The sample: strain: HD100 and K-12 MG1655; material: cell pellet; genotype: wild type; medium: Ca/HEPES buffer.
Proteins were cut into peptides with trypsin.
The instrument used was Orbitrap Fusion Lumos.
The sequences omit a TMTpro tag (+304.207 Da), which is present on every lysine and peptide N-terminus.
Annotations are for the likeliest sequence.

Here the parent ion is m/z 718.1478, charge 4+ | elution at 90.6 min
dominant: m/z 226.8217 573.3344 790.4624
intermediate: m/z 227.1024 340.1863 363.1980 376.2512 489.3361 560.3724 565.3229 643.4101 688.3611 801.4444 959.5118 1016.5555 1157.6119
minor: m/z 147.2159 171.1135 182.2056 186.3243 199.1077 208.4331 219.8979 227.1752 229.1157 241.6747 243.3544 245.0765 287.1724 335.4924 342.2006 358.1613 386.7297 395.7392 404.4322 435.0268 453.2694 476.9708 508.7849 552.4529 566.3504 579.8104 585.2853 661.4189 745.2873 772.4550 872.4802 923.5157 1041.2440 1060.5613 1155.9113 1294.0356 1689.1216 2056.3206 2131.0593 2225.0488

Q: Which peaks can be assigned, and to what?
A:
171.1135: int. PT-CO
199.1077: int. PT
227.1024: int. EP
227.1752: int. IL
229.1157: int. LD
245.0765: int. DE
287.1724: y5^2+
340.1863: int. PEI
342.2006: int. LLD
358.1613: int. LDE
363.1980: y3
376.2512: b1
453.2694: int. PEIL
489.3361: b2
560.3724: b3
566.3504: int. PEILL
573.3344: y5
585.2853: int. PTSALD
643.4101: b4-H2O
661.4189: b4
688.3611: y6
772.4550: b5-H2O
790.4624: b5
801.4444: y7
872.4802: y8
959.5118: y9
1016.5555: b7
1060.5613: y10
1157.6119: y11

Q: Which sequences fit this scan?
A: {"ALATEPEILLLDEPTSALDPISTR": 0.99}

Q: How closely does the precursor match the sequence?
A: The calculated m/z is 718.1487, so the error is -1.2 ppm.

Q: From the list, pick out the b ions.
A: b1, b2, b3, b4, b5 and b7.